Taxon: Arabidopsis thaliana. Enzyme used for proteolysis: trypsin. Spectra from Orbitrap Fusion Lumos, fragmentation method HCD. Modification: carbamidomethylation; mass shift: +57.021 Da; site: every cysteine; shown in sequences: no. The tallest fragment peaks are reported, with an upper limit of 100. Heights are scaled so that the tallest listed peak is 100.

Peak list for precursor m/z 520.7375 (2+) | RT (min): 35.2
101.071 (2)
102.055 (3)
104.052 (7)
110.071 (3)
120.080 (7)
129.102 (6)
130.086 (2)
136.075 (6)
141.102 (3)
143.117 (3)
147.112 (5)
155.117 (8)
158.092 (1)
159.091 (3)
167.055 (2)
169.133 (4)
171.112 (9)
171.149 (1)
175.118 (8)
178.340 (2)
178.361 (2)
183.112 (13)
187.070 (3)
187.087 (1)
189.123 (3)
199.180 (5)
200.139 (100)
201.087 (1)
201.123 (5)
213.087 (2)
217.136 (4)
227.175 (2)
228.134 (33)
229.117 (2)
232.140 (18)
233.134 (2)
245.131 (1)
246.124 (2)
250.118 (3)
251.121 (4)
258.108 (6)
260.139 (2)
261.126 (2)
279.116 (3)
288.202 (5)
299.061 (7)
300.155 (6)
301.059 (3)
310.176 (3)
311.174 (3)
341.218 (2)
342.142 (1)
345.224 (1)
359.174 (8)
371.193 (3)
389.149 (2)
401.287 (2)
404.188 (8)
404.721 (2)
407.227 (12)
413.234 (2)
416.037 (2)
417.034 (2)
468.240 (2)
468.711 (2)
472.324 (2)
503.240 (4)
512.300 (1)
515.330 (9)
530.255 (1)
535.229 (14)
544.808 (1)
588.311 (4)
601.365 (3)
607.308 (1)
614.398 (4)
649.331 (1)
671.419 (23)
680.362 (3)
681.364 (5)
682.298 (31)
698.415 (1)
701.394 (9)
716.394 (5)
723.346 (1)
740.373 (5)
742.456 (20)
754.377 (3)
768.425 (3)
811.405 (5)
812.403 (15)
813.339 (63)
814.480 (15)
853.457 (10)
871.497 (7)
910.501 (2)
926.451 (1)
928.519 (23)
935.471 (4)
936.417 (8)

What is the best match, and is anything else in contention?
* NIMFMGDGR - 0.99

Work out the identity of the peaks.
M immonium 104.052, F immonium 120.080, y1-17 158.092, y1 175.118, a2 200.139, int IM-28 217.136, b2 228.134, y2 232.140, int IM 245.131, int MF-28 251.121, int MF 279.116, b3 359.174, y4 404.188, y5 535.229, y6 682.298, y7 813.339

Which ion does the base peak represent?
The ion a2 gives the peak at m/z 200.139; it corresponds to the first 2 residues (NI), charge 1+, minus CO.

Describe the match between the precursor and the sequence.
From the calculated m/z, 520.7362, an error of +2.4 ppm follows.

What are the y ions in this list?
y1, y2, y4, y5, y6 and y7.

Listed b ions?
b2 and b3.